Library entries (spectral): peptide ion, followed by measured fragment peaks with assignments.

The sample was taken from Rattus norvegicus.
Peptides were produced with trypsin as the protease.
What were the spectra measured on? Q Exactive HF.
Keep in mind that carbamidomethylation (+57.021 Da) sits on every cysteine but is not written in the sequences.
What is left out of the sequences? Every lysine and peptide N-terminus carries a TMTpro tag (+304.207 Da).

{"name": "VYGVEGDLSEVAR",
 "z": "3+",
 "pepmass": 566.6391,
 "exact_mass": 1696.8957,
 "mz": [110.071, 120.081, 136.076, 157.097, 158.092, 169.061, 175.119, 183.113, 201.123, 217.082, 229.118, 229.130, 230.170, 246.156, 284.088, 302.098, 305.214, 316.150, 323.225, 328.198, 345.224, 376.288, 392.247, 404.283, 418.298, 419.257, 451.320, 466.251, 474.267, 484.203, 505.331, 508.341, 517.367, 539.351, 561.299, 564.404, 590.383, 624.368, 629.395, 630.451, 665.452, 669.372, 674.383, 686.416, 695.441, 723.436, 755.440, 773.448, 789.410, 790.412, 829.421, 846.431, 847.434, 853.481, 949.480, 957.463, 958.466, 967.606, 975.474, 976.476, 1024.527, 1037.683, 1066.676, 1283.752],
 "height": [5.4, 4.0, 11.6, 1.8, 3.0, 2.4, 14.2, 1.9, 5.6, 4.4, 2.5, 4.4, 3.5, 4.8, 5.4, 3.5, 8.2, 2.9, 4.8, 2.0, 11.1, 11.1, 2.4, 34.8, 3.3, 7.8, 9.6, 4.8, 12.3, 1.8, 3.4, 4.9, 4.8, 2.5, 49.0, 3.0, 2.7, 100.0, 2.2, 8.0, 3.2, 2.7, 31.1, 2.3, 13.1, 38.7, 2.0, 4.1, 4.9, 7.5, 2.5, 16.6, 29.9, 2.9, 3.8, 3.0, 8.8, 3.5, 7.5, 17.8, 14.7, 2.0, 2.2, 6.1],
 "ion": ["", "", "immonium Y", "internal-GV", "y1-NH3", "", "y1", "internal-LS-H2O", "internal-LS", "internal-SE", "internal-VE", "y2-NH3", "", "y2", "internal-EGD-H2O", "internal-EGD", "intact tag", "internal-DLS", "", "y3-NH3", "y3", "a1", "", "b1", "", "", "", "", "y4", "", "", "", "", "a2", "y5", "", "", "b3", "", "", "", "", "y6", "", "a4", "b4", "", "", "y7", "", "", "y8", "", "", "", "y9-H2O", "", "", "y9", "", "b7", "", "", ""]}
ID confidence: 0.99

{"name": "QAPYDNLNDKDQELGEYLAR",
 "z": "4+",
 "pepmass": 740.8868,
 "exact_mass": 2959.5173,
 "mz": [136.076, 175.119, 230.077, 230.170, 233.128, 235.119, 246.156, 305.214, 359.240, 376.150, 388.288, 433.273, 476.315, 490.193, 503.308, 504.310, 522.303, 548.336, 601.362, 651.346, 662.379, 708.367, 736.431, 764.425, 777.404, 799.478, 821.451, 879.452, 900.527, 950.494, 971.562, 993.494, 1030.584, 1061.525, 1078.552, 1100.606, 1106.580, 1174.781, 1193.579, 1209.733, 1237.665, 1334.717, 1356.802, 1455.872, 1538.907, 1556.919, 1584.785, 1625.879, 1693.812, 1698.828, 1722.887, 1740.907, 1750.912, 1837.923, 1854.950, 1861.063, 1864.933, 1882.979, 1968.035, 1990.103, 2082.076, 2180.079, 2197.105, 2220.288],
 "height": [6.0, 9.5, 4.9, 4.0, 6.7, 3.8, 3.6, 8.3, 3.4, 17.1, 8.3, 34.1, 7.6, 7.2, 3.6, 100.0, 12.2, 4.9, 8.2, 5.6, 3.4, 42.9, 6.4, 17.9, 6.8, 4.3, 31.7, 24.0, 5.6, 18.0, 8.9, 30.9, 3.2, 11.7, 15.5, 8.9, 16.0, 3.4, 10.9, 10.5, 5.3, 7.9, 13.1, 12.9, 8.5, 5.1, 3.6, 15.9, 4.6, 9.0, 3.5, 18.2, 3.1, 12.1, 40.2, 3.5, 9.9, 3.3, 6.8, 4.0, 6.8, 3.5, 6.2, 4.7],
 "ion": ["immonium Y", "y1", "internal-DN", "", "", "", "y2", "intact tag", "y3", "internal-PYD", "", "b1", "a2", "internal-PYDN", "", "b2", "y4", "internal-DK", "b3", "y5", "internal-NDK", "y6", "a4", "b4", "internal-NDKD", "", "y7", "b5", "", "y8", "", "b6", "", "y9-NH3", "y9", "", "b7", "", "y10", "", "", "", "", "", "", "", "", "y11", "", "", "y12-H2O", "y12", "b10-NH3", "y13-NH3", "y13", "", "", "b11", "y14", "", "y15", "y16-NH3", "y16", ""]}
ID confidence: 0.99

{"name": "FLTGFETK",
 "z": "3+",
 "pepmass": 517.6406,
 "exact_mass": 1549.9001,
 "mz": [110.071, 120.081, 140.070, 141.066, 159.076, 167.081, 177.102, 185.092, 194.647, 197.128, 205.097, 213.087, 226.163, 230.170, 232.177, 233.180, 249.123, 277.118, 305.214, 323.224, 388.288, 404.282, 418.298, 424.288, 450.317, 451.281, 451.319, 452.282, 491.314, 508.341, 534.357, 537.372, 546.359, 551.364, 552.367, 562.352, 565.366, 617.393, 622.388, 638.419, 645.389, 648.363, 648.404, 663.399, 666.414, 677.430, 679.408, 681.410, 695.441, 705.425, 722.433, 723.435, 810.467, 824.498, 828.478, 842.509, 867.488, 870.504, 885.499, 999.546],
 "height": [1.5, 100.0, 2.7, 1.2, 1.1, 1.2, 12.2, 3.4, 1.4, 1.3, 2.6, 2.7, 1.6, 4.5, 1.0, 1.9, 3.1, 3.7, 8.8, 1.4, 3.1, 1.9, 3.1, 7.3, 1.8, 2.0, 38.2, 41.7, 1.1, 1.3, 4.2, 3.5, 1.1, 1.8, 44.8, 2.3, 27.0, 2.1, 2.7, 2.2, 8.4, 1.3, 19.2, 14.7, 19.3, 2.9, 4.4, 15.4, 2.1, 13.3, 2.3, 62.9, 1.2, 1.2, 1.3, 10.3, 1.9, 11.1, 1.3, 2.6],
 "ion": ["", "immonium F", "", "internal-TG-H2O", "internal-TG", "", "internal-GF-CO", "", "", "", "internal-GF", "", "y1++", "", "", "", "internal-FE-CO", "internal-FE", "intact tag", "", "", "", "", "a1", "", "", "y1", "b1", "", "", "y2-H2O", "a2", "", "", "y2", "", "b2", "", "", "a3", "", "", "b3-H2O", "y3-H2O", "b3", "", "", "y3", "a4", "b4-H2O", "", "b4", "y4-H2O", "", "y4", "a5", "y5-H2O", "b5", "y5", "b6"]}
ID confidence: 0.99

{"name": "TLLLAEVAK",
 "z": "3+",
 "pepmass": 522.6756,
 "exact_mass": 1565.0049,
 "mz": [120.081, 136.076, 143.118, 157.133, 159.092, 171.113, 173.092, 183.113, 184.060, 185.128, 201.087, 201.123, 229.118, 230.170, 233.180, 305.214, 314.171, 388.288, 406.262, 451.320, 491.352, 501.335, 519.346, 562.352, 590.348, 604.435, 621.425, 631.425, 632.430, 647.405, 717.518, 732.457, 745.514, 750.468, 788.557, 794.473, 816.551, 821.505, 917.599, 945.594, 1080.655, 1193.737, 1208.643, 1306.822],
 "height": [5.1, 1.9, 1.8, 1.8, 1.8, 1.3, 2.6, 2.1, 1.2, 3.3, 10.4, 3.5, 1.1, 3.5, 2.1, 4.9, 2.5, 2.9, 7.3, 35.5, 1.6, 1.9, 31.0, 1.4, 1.2, 5.0, 16.5, 1.1, 100.0, 2.7, 2.3, 2.4, 59.0, 6.5, 2.1, 1.9, 29.8, 3.7, 2.5, 22.9, 3.7, 2.2, 1.1, 1.1],
 "ion": ["", "", "internal-VA-CO", "internal-LA-CO", "", "internal-VA", "internal-AE-CO", "", "", "internal-LA", "internal-AE", "internal-EV-CO", "internal-EV", "", "", "intact tag", "internal-LAE", "", "b1", "y1", "a2", "b2-H2O", "b2", "", "", "a3", "y3", "", "b3", "", "a4", "y4-H2O", "b4", "y4", "a5", "", "b5", "y5", "a6", "b6", "", "", "", ""]}
ID confidence: 0.99

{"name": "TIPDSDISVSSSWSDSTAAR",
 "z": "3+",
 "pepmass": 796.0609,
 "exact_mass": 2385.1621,
 "mz": [110.071, 120.081, 136.076, 159.092, 159.113, 175.119, 187.108, 201.123, 213.087, 230.170, 298.140, 305.214, 323.225, 371.240, 397.135, 406.262, 415.146, 418.299, 451.320, 491.351, 501.336, 505.273, 519.346, 522.357, 547.340, 579.379, 597.252, 598.388, 620.300, 636.400, 691.393, 707.332, 723.433, 731.426, 748.415, 818.457, 836.516, 863.442, 893.411, 915.474, 933.485, 980.443, 991.502, 992.504, 1046.569, 1067.476, 1091.573, 1115.592, 1118.484, 1133.602, 1136.496, 1154.507, 1206.599, 1253.575, 1289.634, 1307.648, 1340.607, 1430.652, 1434.667, 1561.847, 2142.154, 2213.196, 2395.302, 2437.329],
 "height": [8.4, 22.4, 6.9, 10.0, 7.1, 14.1, 5.9, 6.6, 6.4, 9.0, 8.0, 9.4, 13.8, 4.4, 10.9, 15.7, 22.8, 7.8, 28.1, 5.2, 6.2, 23.0, 78.5, 6.1, 6.5, 9.5, 5.0, 14.8, 8.9, 20.7, 7.2, 29.2, 22.0, 18.5, 6.0, 11.5, 6.6, 8.8, 28.6, 7.7, 100.0, 27.4, 8.8, 22.2, 15.5, 32.3, 21.5, 36.0, 4.9, 16.7, 7.6, 63.2, 8.4, 11.2, 10.0, 13.3, 21.6, 8.1, 18.9, 5.6, 6.5, 10.4, 4.9, 11.8],
 "ion": ["", "", "", "immonium W", "internal-SV-CO", "y1", "internal-SV", "internal-IS", "internal-PD", "", "", "intact tag", "", "", "", "b1", "internal-PDSD", "", "", "a2", "b2-H2O", "y5", "b2", "", "", "", "", "b3-H2O", "y6", "", "", "y7", "", "b4", "", "b5", "", "", "y8", "b6-H2O", "b6", "y9", "", "", "b7", "y10", "", "b8-H2O", "", "b8", "y11-H2O", "y11", "", "y12", "", "", "y13", "", "", "", "", "", "", ""]}
ID confidence: 0.99